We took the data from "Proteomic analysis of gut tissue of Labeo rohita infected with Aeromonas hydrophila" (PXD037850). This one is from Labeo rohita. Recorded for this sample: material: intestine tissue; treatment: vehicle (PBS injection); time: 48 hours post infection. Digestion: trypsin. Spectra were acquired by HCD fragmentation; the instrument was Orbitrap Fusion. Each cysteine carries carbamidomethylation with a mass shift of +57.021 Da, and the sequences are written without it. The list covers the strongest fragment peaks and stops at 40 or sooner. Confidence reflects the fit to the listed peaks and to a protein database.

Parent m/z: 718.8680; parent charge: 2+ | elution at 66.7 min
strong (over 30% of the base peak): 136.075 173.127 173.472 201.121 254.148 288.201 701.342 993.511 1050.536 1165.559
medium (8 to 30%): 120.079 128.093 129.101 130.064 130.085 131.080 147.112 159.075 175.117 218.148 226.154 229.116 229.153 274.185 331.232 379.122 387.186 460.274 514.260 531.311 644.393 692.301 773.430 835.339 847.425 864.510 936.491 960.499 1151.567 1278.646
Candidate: GTIDGGYEIAEIAK
Confidence: 99%
Mods: none; Bonds covered: 12 of 13; Order not fixed by the main ion series: G1-T2
Assigned peaks:
m/z 147.112: y1
m/z 218.148: y2
m/z 331.232: y3
m/z 460.274: y4
m/z 531.311: y5
m/z 644.393: y6
m/z 773.430: y7
m/z 936.491: y8
m/z 993.511: y9
m/z 1050.536: y10
m/z 1165.559: y11
m/z 1278.646: y12
m/z 159.075: b2
m/z 387.186: b4
m/z 129.101: y1-18
m/z 130.085: y1-17
m/z 201.121: y2-17
m/z 254.148: b3-18
m/z 131.080: a2
m/z 229.116: int(ID)
m/z 136.075: imm. Y